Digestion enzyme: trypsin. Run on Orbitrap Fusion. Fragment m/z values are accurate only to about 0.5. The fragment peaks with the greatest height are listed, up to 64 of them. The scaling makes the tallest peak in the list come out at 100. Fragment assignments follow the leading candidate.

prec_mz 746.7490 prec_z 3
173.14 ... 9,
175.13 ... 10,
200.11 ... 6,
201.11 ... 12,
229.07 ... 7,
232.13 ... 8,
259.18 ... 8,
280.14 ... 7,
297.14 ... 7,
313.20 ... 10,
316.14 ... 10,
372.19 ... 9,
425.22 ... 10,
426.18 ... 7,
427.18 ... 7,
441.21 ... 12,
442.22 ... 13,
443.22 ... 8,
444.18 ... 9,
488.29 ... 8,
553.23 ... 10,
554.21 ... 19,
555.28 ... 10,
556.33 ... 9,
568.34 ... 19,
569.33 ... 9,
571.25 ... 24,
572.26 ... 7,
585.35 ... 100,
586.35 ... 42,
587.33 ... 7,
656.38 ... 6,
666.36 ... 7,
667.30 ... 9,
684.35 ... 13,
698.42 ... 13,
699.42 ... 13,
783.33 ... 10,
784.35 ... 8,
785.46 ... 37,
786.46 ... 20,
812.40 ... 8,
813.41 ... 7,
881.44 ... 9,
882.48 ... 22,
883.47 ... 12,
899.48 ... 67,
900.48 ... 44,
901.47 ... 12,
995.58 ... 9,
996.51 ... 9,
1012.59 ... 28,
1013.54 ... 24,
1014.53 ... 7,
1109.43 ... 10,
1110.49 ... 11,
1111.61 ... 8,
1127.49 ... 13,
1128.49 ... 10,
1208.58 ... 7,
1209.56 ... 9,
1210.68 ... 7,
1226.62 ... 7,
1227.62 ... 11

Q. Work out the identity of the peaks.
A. 175.13 y1+ +R, 201.11 y3++ +IL, 488.29 y4+ +S, 585.35 y5+ +P, 698.42 y6+ +I, 785.46 y7+ +S, 899.48 y8+ +N, 1012.59 y9+ +I, 200.11 b2+ +QA, 313.20 b3+ +L, 442.22 b4+ +E, 571.25 b5+ +E, 684.35 b6+ +I, 812.40 b7+ +Q, 1127.49 b10+ +SLD, 568.34 y5-NH3+, 425.22 b4-NH3+, 553.23 b5-H2O+, 554.21 b5-NH3+, 666.36 b6-H2O+, 667.30 b6-NH3+, 1110.49 b10-NH3+, 656.38 a6+, 881.44 b8-H2O+ or y8-H2O+, 882.48 y8-NH3+ or b8-NH3+, 995.58 y9-NH3+ or b9-NH3+, 569.33 y5-NH3+ isotope, 572.26 b5+ isotope, 586.35 y5+ isotope, 786.46 y7+ isotope, 900.48 y8+ isotope, 1128.49 b10+ isotope

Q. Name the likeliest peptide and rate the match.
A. QALEEIQSLDVINSIPSILR
Probability: 0.99

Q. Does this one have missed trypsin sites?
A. None.